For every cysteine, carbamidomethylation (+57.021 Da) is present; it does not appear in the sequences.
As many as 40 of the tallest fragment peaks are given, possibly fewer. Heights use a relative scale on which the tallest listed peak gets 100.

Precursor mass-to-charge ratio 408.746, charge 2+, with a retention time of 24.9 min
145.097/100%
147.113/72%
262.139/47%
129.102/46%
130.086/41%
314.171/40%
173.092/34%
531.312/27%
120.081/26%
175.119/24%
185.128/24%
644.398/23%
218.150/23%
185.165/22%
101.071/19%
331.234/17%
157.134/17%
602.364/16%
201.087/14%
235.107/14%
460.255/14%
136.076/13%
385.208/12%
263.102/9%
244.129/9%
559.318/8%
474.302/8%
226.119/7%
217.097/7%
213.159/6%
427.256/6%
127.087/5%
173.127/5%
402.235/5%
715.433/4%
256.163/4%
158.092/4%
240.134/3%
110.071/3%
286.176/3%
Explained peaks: 147.113 is y1, 218.150 is y2, 331.234 is y3, 531.312 is y5, 644.398 is y6, 715.433 is y7, 173.092 is b2, 286.176 is b3, 129.102 is y1-H2O, 130.086 is y1-NH3, 145.097 is a2, 157.134 is internal-AL-CO, 185.128 is internal-AL, 201.087 is internal-AE, 256.163 is internal-ALA, 314.171 is internal-LAE, 385.208 is internal-ALAE, 427.256 is internal-LAEI
Match: TALAEIAK, high, 99%
Modifications: none
Monoisotopic mass: 815.4753 Da
Bond coverage: 6 of 7
Species: Phaeodactylum tricornutum
Observed mass: 815.477 Da

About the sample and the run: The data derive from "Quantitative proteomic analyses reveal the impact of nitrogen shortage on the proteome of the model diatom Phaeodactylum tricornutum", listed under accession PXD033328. The sample material stems from Phaeodactylum tricornutum. Conditions of this sample: strain: Pt1 CCMP2561; material: cells; time: 7 days. Proteolytic enzyme: trypsin. MS/MS on Q Exactive HF, fragmentation by HCD.